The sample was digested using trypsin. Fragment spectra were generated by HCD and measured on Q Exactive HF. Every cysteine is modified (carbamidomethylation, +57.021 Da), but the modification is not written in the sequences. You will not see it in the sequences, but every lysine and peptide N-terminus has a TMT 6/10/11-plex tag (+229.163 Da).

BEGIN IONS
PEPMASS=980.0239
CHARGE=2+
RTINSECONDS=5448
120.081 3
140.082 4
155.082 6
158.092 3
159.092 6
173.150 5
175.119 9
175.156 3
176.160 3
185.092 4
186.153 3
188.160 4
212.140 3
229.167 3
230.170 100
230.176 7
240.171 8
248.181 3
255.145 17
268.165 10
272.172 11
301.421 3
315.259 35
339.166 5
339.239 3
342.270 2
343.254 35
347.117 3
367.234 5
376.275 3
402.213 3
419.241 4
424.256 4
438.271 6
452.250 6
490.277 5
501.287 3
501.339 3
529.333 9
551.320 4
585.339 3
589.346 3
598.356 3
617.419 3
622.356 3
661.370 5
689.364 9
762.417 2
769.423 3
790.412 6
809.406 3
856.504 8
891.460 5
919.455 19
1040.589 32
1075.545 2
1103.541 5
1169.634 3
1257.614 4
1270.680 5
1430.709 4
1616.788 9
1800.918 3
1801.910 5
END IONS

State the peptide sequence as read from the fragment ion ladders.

The precursor m/z of 980.0239 at charge 2+ translates to a neutral mass of 1958.033 Da.

From the C-terminus, the y series, with water plus one proton (19.018) as its origin:
y1 175.119: +156.101 = R
y2 272.172: +97.053 = P
y3 419.241: +147.069 = F
y4 490.277: +71.036 = A
y5 589.346: +99.069 = V
y ion 856.504: +267.158 = a gap, left open
y ion 1040.589: +184.085 = a gap consistent with P + S
y ion 1169.634: +129.045 = E
y ion 1270.680: +101.046 = T
y ion 1430.709: +160.029 = C(+57.02)
y ion 1616.788: +186.079 = W
From the last y ion up to MH+: 342.25 = L/I with the terminal +229.16

b series, N-terminal end first, starting from the mass of a proton (1.007):
b1 343.254: +342.247 = L/I with the terminal +229.16
b2 529.333: +186.079 = W
b3 689.364: +160.031 = C(+57.02)
b4 790.412: +101.048 = T
b5 919.455: +129.043 = E
b7 1103.541: +184.086 = a gap consistent with P + S
b9 1257.614: +154.073 = a gap consistent with G + P

Given the precursor mass, the b ion at 1257.614 and the y ion at 589.346 break bonds that are 113.09 apart: L/I

That gives LWCTE[184.086][154.073]LVAFPR; these steps do not settle the rest. L = Leu or Ile.

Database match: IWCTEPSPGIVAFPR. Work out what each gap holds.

The gap of 184.086 is PS, calculated 184.085.
The gap of 154.073 is PG, calculated 154.074.
The peptide's calculated mass is 1958.029 Da.

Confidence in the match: near certain, 99%
Matched peaks:
175.119,y_1
272.172,y_2
419.241,y_3
490.277,y_4
589.346,y_5
856.504,y_8
1040.589,y_10
1169.634,y_11
1270.680,y_12
1430.709,y_13
1616.788,y_14
343.254,b_1
529.333,b_2
689.364,b_3
790.412,b_4
919.455,b_5
1103.541,b_7
1257.614,b_9
158.092,y_1-NH3
255.145,y_2-NH3
402.213,y_3-NH3
315.259,a_1
501.339,a_2
661.370,a_3
762.417,a_4
891.460,a_5
1075.545,a_7
155.082,int(PG)
185.092,int(PS)
268.165,int(PGI)
339.166,int(PSPG)
347.117,int(WC)
367.234,int(PGIV)
438.271,int(PGIVA)
452.250,int(PSPGI)
551.320,int(PSPGIV)
585.339,int(PGIVAF)
120.081,imm. F
159.092,imm. W
230.170,intact tag